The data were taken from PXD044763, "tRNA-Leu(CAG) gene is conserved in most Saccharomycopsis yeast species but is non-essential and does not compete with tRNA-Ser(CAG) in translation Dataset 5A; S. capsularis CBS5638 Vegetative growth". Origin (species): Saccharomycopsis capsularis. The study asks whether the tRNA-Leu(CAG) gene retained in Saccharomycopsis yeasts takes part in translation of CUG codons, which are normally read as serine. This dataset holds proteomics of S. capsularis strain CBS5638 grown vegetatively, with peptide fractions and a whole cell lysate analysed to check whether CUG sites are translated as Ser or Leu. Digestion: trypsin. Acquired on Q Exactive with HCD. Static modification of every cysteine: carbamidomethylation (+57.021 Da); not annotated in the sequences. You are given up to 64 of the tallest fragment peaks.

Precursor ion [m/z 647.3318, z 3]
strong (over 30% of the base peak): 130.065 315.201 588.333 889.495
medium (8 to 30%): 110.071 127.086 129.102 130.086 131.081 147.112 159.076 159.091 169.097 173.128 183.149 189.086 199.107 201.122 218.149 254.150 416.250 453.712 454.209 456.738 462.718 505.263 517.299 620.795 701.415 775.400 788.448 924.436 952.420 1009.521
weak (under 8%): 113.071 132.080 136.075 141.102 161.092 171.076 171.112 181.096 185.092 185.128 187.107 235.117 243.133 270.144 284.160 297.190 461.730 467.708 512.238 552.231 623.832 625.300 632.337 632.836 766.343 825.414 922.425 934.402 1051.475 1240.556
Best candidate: GTLEGHNGWVTSLATTPAK
Chance of being right: 99%
Alternatives: none found
Mods: none
Calculated mass: 1938.9799 Da
Share of listed intensity explained: 63%
Bonds covered: 12 of 18
Stretches of unproven order: G1-T2, L3-G8
Peak identities: 147.112 y1, 218.149 y2, 315.201 y3, 416.250 y4, 517.299 y5, 588.333 y6, 701.415 y7, 788.448 y8, 889.495 y9, 159.076 b2, 766.343 b8, 952.420 b9, 129.102 y1-H2O, 130.086 y1-NH3, 201.122 y2-NH3, 297.190 y3-H2O, 254.150 b3-H2O, 467.708 b9-H2O++, 131.081 a2, 141.102 int. PA-CO, 161.092 int. TS-CO, 169.097 int. PA, 171.076 int. TS-H2O, 171.112 int. TP-CO, 181.096 int. TP-H2O, 185.128 int. LA, 189.086 int. TS, 199.107 int. TP, 243.133 int. LE, 270.144 int. TPA, 110.071 H immonium, 159.091 W immonium